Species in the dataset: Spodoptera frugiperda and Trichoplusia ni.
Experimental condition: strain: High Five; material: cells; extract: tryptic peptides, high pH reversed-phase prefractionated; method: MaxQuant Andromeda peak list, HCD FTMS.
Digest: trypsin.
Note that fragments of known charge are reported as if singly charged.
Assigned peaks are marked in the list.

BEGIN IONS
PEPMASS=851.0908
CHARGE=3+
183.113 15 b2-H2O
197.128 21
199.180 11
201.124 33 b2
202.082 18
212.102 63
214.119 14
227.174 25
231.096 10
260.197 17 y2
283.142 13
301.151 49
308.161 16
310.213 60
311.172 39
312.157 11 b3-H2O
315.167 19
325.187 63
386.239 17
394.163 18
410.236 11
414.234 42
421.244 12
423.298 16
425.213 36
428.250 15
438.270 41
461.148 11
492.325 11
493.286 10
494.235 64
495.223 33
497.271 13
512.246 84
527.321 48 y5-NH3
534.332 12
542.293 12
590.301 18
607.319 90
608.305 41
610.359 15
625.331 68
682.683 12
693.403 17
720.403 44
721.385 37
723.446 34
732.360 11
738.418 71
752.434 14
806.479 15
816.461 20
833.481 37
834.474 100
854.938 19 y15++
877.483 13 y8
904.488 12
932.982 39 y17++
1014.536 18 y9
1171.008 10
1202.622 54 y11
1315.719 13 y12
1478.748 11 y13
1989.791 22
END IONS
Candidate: LSEEDIGVTEYISTHEGFNGIIK, strong
Precursor error: +0.6 ppm; Matched intensity: 16%; Source protein: Pseudouridylate synthase 7 homolog (LOC113495350, A0A7E5VNC8); Position in protein: 83-105; Neutral mass: 2550.251 Da; Order not fixed by the main ion series: L1-S2, E3-I6, G7-V8, T9-E10, S13-T14, E16-I21, I22-K23